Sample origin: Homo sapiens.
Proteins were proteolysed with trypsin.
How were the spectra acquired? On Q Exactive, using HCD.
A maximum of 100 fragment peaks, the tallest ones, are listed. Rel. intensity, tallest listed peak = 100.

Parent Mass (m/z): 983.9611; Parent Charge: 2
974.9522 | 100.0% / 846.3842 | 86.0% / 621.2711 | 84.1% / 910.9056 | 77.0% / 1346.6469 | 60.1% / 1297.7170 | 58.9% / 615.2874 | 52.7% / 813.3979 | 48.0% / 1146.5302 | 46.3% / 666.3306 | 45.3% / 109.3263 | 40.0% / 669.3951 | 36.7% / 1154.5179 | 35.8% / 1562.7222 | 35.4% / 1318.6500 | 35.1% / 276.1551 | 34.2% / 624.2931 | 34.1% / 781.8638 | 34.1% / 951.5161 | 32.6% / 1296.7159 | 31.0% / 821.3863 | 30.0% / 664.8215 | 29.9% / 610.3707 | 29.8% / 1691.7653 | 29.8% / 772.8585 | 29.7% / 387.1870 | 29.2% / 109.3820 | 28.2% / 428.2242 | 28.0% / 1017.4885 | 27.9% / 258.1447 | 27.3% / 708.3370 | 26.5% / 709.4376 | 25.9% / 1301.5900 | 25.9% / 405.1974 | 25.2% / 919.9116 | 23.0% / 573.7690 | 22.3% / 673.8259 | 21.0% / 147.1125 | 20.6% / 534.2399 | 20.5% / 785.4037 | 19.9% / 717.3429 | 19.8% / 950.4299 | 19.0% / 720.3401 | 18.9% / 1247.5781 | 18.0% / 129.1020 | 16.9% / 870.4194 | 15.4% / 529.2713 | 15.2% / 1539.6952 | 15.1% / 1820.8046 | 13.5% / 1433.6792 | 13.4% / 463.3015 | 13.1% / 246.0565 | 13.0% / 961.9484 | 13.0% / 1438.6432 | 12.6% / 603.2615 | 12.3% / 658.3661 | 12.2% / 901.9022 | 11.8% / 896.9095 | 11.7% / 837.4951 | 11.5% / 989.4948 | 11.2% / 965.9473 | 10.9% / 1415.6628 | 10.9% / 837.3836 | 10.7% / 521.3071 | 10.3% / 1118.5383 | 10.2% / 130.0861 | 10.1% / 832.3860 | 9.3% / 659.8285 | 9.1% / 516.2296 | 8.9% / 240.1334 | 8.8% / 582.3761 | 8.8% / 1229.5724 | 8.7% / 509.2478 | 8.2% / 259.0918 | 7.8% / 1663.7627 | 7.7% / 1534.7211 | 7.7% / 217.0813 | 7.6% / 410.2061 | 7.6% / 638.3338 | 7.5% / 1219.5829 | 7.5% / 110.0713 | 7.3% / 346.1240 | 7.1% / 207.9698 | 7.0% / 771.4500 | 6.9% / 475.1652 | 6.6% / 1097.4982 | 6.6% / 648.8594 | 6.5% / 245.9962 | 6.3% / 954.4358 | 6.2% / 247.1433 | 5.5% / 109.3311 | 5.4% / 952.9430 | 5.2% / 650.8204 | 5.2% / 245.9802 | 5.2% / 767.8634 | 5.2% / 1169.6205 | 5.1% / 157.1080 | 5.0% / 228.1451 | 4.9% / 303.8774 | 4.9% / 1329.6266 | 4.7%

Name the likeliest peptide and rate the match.
  RAAETHFGFETVSEEEK - 0.99

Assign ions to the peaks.
mz,ion
147.1125,y1 +K
276.1551,y2 +E
405.1974,y3 +E
534.2399,y4 +E
621.2711,y5 +S
720.3401,y6 +V
821.3863,y7 +T
950.4299,y8 +E
1097.4982,y9 +F
1154.5179,y10 +G
1301.5900,y11 +F
1438.6432,y12 +H
1539.6952,y13 +T
228.1451,b2 +RA
428.2242,b4 +AE
529.2713,b5 +T
666.3306,b6 +H
813.3979,b7 +F
870.4194,b8 +G
1017.4885,b9 +F
509.2478,b9++
1146.5302,b10 +E
573.7690,b10++
1247.5781,b11 +T
624.2931,b11++
1346.6469,b12 +V
673.8259,b12++
1433.6792,b13 +S
717.3429,b13++
1562.7222,b14 +E
781.8638,b14++
1691.7653,b15 +E
846.3842,b15++
1820.8046,b16 +E
910.9056,b16++
129.1020,y1-H2O
130.0861,y1-NH3
258.1447,y2-H2O
387.1870,y3-H2O
516.2296,y4-H2O
603.2615,y5-H2O
896.9095,y16-H2O++
1229.5724,b11-H2O
615.2874,b11-H2O++
1329.6266,b12-NH3
664.8215,b12-H2O++
1415.6628,b13-H2O
708.3370,b13-H2O++
772.8585,b14-H2O++
837.3836,b15-H2O++
901.9022,b16-H2O++
638.3338,a6
785.4037,a7
989.4948,a9
1118.5383,a10
1219.5829,a11
1318.6500,a12
1534.7211,a14
1663.7627,a15
974.9522,precursor-H2O++
217.0813,int SE
259.0918,int EE
346.1240,int SEE
475.1652,int SEEE
110.0713,H immonium

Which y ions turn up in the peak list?
y1, y2, y3, y4, y5, y6, y7, y8, y9, y10, y11, y12 and y13.

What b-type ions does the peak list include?
b2, b4, b5, b6, b7, b8, b9, b10, b11, b12, b13, b14, b15 and b16.

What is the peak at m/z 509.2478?
m/z 509.2478 is identified as b9++, representing the first 9 residues (RAAETHFGF), charge 2+.